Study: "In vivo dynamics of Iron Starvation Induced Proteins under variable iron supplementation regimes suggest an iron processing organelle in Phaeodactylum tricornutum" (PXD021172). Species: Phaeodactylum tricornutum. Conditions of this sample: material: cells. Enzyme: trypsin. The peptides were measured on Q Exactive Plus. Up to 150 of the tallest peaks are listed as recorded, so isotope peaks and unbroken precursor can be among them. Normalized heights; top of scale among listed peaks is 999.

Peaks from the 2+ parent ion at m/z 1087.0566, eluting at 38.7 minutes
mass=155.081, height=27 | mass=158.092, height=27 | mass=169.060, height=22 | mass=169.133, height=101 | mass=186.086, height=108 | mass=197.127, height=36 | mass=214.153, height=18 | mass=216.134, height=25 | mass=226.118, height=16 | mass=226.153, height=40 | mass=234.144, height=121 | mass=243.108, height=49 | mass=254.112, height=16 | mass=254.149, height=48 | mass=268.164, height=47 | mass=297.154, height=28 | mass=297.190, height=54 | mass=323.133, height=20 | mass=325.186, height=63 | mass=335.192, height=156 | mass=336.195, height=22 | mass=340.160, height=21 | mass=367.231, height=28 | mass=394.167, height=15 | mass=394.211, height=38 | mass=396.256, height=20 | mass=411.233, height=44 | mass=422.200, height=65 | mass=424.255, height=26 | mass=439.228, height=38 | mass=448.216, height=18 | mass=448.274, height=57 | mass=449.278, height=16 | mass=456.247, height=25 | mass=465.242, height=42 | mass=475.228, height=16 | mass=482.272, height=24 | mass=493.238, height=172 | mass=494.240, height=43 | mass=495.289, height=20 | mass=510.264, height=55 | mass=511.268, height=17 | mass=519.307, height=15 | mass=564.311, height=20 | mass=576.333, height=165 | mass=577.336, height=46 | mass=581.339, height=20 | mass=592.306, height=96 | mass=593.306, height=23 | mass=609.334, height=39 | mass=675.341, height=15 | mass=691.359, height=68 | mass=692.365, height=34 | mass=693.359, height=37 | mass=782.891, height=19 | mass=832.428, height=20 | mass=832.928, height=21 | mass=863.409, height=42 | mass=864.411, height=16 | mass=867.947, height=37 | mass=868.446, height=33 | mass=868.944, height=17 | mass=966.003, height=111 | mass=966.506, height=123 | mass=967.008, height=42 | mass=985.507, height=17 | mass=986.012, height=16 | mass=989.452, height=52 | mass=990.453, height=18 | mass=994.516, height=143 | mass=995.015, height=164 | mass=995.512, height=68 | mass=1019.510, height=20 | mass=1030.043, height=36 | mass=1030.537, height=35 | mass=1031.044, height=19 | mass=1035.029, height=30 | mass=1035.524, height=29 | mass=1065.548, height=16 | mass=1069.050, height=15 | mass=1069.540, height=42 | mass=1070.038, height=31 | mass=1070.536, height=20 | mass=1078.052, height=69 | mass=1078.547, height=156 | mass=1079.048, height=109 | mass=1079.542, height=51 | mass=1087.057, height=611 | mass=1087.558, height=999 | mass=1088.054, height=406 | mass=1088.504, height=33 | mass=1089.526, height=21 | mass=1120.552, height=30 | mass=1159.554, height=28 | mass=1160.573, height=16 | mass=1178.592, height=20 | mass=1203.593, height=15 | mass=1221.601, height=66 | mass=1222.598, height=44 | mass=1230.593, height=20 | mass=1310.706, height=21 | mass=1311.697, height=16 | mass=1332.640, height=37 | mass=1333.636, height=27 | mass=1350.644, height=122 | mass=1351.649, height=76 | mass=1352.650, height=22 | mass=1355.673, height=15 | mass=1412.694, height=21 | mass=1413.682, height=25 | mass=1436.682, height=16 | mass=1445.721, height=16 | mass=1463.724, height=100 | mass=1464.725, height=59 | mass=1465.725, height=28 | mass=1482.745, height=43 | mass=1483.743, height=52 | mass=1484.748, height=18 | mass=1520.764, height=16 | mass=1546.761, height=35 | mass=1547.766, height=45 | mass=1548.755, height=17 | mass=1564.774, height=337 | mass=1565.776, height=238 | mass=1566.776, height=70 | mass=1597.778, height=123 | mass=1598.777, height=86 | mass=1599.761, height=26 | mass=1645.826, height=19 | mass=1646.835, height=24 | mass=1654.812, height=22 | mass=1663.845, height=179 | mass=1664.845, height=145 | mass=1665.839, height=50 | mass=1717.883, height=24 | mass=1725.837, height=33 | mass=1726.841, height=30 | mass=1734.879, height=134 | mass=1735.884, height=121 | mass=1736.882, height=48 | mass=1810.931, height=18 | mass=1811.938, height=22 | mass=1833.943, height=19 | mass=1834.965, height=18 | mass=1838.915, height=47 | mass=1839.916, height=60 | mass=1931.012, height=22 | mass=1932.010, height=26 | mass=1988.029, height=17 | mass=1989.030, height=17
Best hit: NAGPVAVTIETTRGDDGALTSK
Posterior probability: 99%
Alternative assignments: n/a
Modified residues: none
Molecular formula: C90H153N27O35
Share of listed intensity explained: 89%
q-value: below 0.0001
Source protein: Uncharacterized protein (PHATRDRAFT_50236, B7GDE6)
Residues: 31-52
Residues whose order the peaks leave open: G14-D15, S21-K22
Identified fragments:
precursor^2+ isotope: 1087.558
precursor^2+: 1087.057
precursor^2+ 2nd isotope: 1088.054
y15: 1564.774
y15 isotope: 1565.776
y16: 1663.845
b6-17: 493.238
y6: 576.333
y20^2+ isotope: 995.015
precursor-17^2+: 1078.547
y3: 335.192
y16 isotope: 1664.845
y20^2+: 994.516
y17: 1734.879
y19^2+ isotope: 966.506
b16: 1597.778
y13: 1350.644
y17 isotope: 1735.884
y2: 234.144
y19^2+: 966.003
precursor-17^2+ isotope: 1079.048
b2: 186.086
PV-28 internal: 169.133
y14: 1463.724
b7-17: 592.306
b16 isotope: 1598.777
y13 isotope: 1351.649
y15 2nd isotope: 1566.776
precursor-18^2+: 1078.052
y20^2+ 2nd isotope: 995.512
y7: 691.359
y12: 1221.601
b5-17: 422.200
AGPV internal: 325.186
b19 isotope: 1839.916
y14 isotope: 1464.725
y4: 448.274
b6: 510.264
b15 isotope: 1483.743
precursor-17^2+ 2nd isotope: 1079.542
y16 2nd isotope: 1665.839
b3: 243.108
y17 2nd isotope: 1736.882
GPV internal: 254.149
b19: 1838.915
PVA internal: 268.164
y6 isotope: 577.336
y15-17: 1547.766
y12 isotope: 1222.598
a5: 411.233
b6-17 isotope: 494.240
b15: 1482.745
y9: 863.409
y19^2+ 2nd isotope: 967.008
b7: 609.334
b5: 439.228
b8-17: 693.359
y17^2+: 867.947
y13-18: 1332.640
PV internal: 197.127
y21^2+: 1030.043
y21^2+ isotope: 1030.537
y15-18: 1546.761
y7 isotope: 692.365
y17^2+ isotope: 868.446
b18: 1725.837
y11: 1120.552
b18 isotope: 1726.841
y14 2nd isotope: 1465.725
PVAV internal: 367.231
y13-18 isotope: 1333.636
a2: 158.092
GP internal: 155.081
y19 isotope: 1932.010
y2-18: 216.134
y16-17: 1646.835
a6: 482.272
b7-17 isotope: 593.306
y3 isotope: 336.195
b2-17: 169.060
y13 2nd isotope: 1352.650
b17: 1654.812
y19: 1931.012
a19 isotope: 1811.938
y16^2+ isotope: 832.928
b4: 340.160
b13: 1310.706
a7: 581.339
y10: 1019.510
y16^2+: 832.428
b4-17: 323.133
y16-18: 1645.826
y18: 1833.943
y21^2+ 2nd isotope: 1031.044
y15^2+: 782.891
b15 2nd isotope: 1484.748
a19: 1810.931
y20-18^2+: 985.507
y17^2+ 2nd isotope: 868.944
y20 isotope: 1989.030
b6 isotope: 511.268
y20: 1988.029
y9 isotope: 864.411
y20-18^2+ isotope: 986.012
y4 isotope: 449.278
AGP internal: 226.118
y14-18: 1445.721
y12-18: 1203.593
y5: 519.307